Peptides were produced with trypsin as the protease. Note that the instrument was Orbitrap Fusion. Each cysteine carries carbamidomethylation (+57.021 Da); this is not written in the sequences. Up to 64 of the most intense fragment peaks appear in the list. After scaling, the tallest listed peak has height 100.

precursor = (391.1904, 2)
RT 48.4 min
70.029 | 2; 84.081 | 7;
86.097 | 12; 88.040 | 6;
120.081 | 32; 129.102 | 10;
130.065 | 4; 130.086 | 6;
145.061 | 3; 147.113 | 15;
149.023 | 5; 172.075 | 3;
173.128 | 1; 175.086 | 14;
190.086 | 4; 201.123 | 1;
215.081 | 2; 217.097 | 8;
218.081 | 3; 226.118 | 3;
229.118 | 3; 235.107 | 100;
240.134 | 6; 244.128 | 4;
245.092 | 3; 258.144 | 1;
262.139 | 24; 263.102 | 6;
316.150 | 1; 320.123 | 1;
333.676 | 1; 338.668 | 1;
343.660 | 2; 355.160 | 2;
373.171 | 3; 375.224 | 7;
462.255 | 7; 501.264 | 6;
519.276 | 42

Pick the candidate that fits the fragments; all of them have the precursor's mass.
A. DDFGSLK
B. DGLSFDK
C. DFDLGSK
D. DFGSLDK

D.

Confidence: confident
Peaks accounted for: 84.081 is imm K-NH3 | 86.097 is imm L/I | 88.040 is a1 | 120.081 is imm F | 129.102 is y1-H2O | 130.086 is y1-NH3 | 145.061 is internal-GS | 147.113 is y1 | 173.128 is internal-SL-CO | 201.123 is internal-SL | 229.118 is internal-LD | 235.107 is a2 | 240.134 is internal-GSL-H2O | 244.128 is y2-H2O | 245.092 is b2-H2O | 258.144 is internal-GSL | 262.139 is y2 | 263.102 is b2 | 316.150 is internal-SLD | 320.123 is b3 | 333.676 is y6^2 | 373.171 is internal-GSLD | 375.224 is y3 | 462.255 is y4 | 501.264 is y5-H2O | 519.276 is y5